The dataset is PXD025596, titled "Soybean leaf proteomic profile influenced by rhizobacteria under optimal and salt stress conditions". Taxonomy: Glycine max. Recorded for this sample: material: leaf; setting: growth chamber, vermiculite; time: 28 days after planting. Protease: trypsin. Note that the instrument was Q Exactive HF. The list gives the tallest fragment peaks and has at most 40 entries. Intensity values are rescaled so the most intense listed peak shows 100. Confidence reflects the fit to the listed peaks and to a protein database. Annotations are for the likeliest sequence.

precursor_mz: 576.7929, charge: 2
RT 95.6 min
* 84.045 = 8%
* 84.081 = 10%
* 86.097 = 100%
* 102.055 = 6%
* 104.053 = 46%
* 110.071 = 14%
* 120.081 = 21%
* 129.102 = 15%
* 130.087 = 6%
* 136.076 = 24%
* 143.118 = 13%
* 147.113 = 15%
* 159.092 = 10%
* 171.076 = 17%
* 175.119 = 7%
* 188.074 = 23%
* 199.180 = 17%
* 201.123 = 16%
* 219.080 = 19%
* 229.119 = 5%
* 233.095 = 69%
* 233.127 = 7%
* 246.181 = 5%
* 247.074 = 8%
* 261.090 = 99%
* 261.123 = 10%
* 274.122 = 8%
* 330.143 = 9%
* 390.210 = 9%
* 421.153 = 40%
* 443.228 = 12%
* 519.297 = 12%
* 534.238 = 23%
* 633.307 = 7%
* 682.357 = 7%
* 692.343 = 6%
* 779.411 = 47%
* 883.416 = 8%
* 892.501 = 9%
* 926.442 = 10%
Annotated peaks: {"y1 +K": 147.11, "y2 +V": 246.18, "y4 +C[Carbamidomethyl]I": 519.30, "y5 +Y": 682.36, "y6 +P": 779.41, "y6 2+": 390.21, "y7 +I": 892.50, "b2 +ME": 261.09, "y1-H2O": 129.10, "y1-NH3": 130.09, "a2": 233.10, "int(PY-CO)": 233.13, "int(PY)": 261.12, "int(C[Carbamidomethyl]I)": 274.12, "int(PYC[Carbamidomethyl])": 421.15, "int(IPYC[Carbamidomethyl])": 534.24, "int(PYC[Carbamidomethyl]IV)": 633.31, "Imm-E-H2O": 84.05, "Imm-K-NH3": 84.08, "Imm-L/I": 86.10, "Imm-E": 102.06, "Imm-M": 104.05, "Imm-Y": 136.08}
ID: MEIPYC[Carbamidomethyl]IVK
ID confidence: high, 99%
Formula: C52H85N11O14S2
Calculated mass: 1151.5719 Da
Error: -0.6 ppm
Explained intensity: 73%
Cleavages seen: 6 of 8
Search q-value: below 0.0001